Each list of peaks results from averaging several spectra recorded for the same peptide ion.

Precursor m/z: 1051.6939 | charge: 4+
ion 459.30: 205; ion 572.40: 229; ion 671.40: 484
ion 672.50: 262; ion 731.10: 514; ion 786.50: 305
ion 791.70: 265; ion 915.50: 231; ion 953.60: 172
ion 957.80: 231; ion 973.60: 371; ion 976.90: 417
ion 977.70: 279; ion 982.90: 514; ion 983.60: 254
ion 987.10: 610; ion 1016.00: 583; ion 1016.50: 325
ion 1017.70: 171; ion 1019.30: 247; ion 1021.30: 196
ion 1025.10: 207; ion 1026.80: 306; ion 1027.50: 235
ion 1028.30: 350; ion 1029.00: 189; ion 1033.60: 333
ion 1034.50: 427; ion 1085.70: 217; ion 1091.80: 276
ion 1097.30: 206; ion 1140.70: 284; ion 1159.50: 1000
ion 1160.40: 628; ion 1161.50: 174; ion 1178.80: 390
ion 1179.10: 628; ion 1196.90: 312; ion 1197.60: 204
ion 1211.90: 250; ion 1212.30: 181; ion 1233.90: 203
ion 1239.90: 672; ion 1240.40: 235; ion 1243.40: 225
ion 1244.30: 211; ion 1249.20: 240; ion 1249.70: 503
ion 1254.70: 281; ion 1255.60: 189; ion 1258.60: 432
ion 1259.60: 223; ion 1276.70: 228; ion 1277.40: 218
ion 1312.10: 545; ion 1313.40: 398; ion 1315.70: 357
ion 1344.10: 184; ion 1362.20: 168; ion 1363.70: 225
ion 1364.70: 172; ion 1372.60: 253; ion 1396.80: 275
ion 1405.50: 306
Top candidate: MEVQGEEEKREDEEGEEDEDDDVSHVDEEDVLGVQR [0.99]
Modifications: none
Ion assignments:
459.30 → y4
572.40 → y5
671.40 → y6
786.50 → y7
915.50 → y8
1159.50 → y10
1258.60 → y11
1028.30 → y18++
1372.60 → y24++
1239.90 → y32+++
731.10 → b12++
1196.90 → b20++
1254.70 → b21++
1312.10 → b22++
1405.50 → b24++
982.90 → b25+++
1016.00 → b26+++
1097.30 → b28+++
1178.80 → b30+++
1344.10 → b35+++
1027.50 → y9-NH3
1363.70 → y24-H2O++
1243.40 → y22++ or b32-H2O+++
672.50 → y6 isotope
1160.40 → y10 isotope
1259.60 → y11 isotope

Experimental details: The sample material stems from Rattus norvegicus. Peptide fragmentation: CID. MS2 resolution: low (0.5 m/z tolerance).